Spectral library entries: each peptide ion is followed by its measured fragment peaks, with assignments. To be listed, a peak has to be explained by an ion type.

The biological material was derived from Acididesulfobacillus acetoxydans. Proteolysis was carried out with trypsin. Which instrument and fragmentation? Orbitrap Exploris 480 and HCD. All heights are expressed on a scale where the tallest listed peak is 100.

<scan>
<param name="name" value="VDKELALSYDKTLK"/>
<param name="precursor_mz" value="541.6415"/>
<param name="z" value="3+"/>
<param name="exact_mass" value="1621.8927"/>
<m_z>102.056 129.103 130.087 136.077 147.114 187.109 361.246 371.229 384.221 427.738 442.267 470.273 470.607 489.341 508.621 535.971 585.330 604.374 656.375 704.905 762.426 767.436 854.466 967.545 1038.585</m_z>
<height>12 93 33 29 54 14 13 12 15 25 14 13 15 18 14 19 12 32 55 23 29 48 100 23 15</height>
<ion>"Imm-E" "y1-H2O" "y1-NH3" "Imm-Y" "y1" "a2" "y3" "int(KEL)" "y6²⁺" "y7²⁺" "int(KELA)" "y12³⁺" "y12³⁺+i" "y4" "y13³⁺" "p-NH3³⁺" "b5" "y5" "b6" "y12²⁺" "y13²⁺" "y6" "y7" "y8" "y9"</ion>
</scan>
Confidence: 0.99

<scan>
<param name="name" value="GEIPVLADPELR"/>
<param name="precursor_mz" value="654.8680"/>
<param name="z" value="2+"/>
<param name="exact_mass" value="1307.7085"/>
<m_z>175.120 187.072 288.205 300.158 310.216 417.248 496.281 505.290 514.301 629.331 700.368 813.452 912.524 1009.570</m_z>
<height>17 24 16 11 15 21 16 50 79 16 44 98 22 100</height>
<ion>"y1" "b2" "y2" "b3" "int(IPV)" "y3" "b5" "y9²⁺" "y4" "y5" "y6" "y7" "y8" "y9"</ion>
</scan>
Confidence: 0.99

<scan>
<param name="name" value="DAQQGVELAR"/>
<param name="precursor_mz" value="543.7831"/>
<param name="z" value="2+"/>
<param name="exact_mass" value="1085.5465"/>
<m_z>101.071 102.056 159.077 175.120 187.072 200.104 201.125 229.122 246.157 257.126 286.141 297.120 315.132 359.241 441.746 470.272 488.287 587.358 644.376 754.425 755.410 772.436 900.494</m_z>
<height>36 10 33 26 29 9 13 5 11 9 13 10 14 14 32 5 35 14 100 7 24 68 9</height>
<ion>"Imm-Q" "Imm-E" "a2" "y1" "b2" "int(AQ)" "int(VE-CO)" "int(VE)" "y2" "int(QQ)" "int(GVE)" "b3-H2O" "b3" "y3" "y8-H2O²⁺" "y4-H2O" "y4" "y5" "y6" "y7-H2O" "y7-NH3" "y7" "y8"</ion>
</scan>
Confidence: 0.99